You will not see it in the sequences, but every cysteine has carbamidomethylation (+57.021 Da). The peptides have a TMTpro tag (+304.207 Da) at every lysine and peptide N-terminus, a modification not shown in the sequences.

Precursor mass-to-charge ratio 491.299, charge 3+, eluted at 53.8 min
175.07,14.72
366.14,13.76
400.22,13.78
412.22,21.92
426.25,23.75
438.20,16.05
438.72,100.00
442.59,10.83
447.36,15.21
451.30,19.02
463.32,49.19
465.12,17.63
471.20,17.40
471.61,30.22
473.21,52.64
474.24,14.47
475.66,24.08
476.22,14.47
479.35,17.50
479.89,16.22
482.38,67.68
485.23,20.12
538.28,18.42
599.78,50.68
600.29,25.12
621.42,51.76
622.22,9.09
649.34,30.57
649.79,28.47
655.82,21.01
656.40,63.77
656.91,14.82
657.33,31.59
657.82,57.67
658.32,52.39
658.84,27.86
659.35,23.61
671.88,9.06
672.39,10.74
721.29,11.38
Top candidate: RYNIPIHVR
Match confidence: high
Molecular formula: C61[13C]7H111N19[15N]2O15 | Monoisotopic mass: 1470.8744 Da | Bond coverage: 3 of 8 | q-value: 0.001
Fragment ions: 175.07 -> y1, 426.25 -> b4++, 599.78 -> b7++, 621.42 -> y5, 649.34 -> b8++

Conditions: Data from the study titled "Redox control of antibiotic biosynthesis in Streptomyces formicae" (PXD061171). Organism of origin: Streptomyces formicae. The sample: material: whole-cell biomass; medium: SFM agar; time: 5 days growth. Peptides were produced with trypsin as the protease. The spectra come from Orbitrap Eclipse, and fragmentation was by CID. MS2 resolution: low (0.5 m/z tolerance).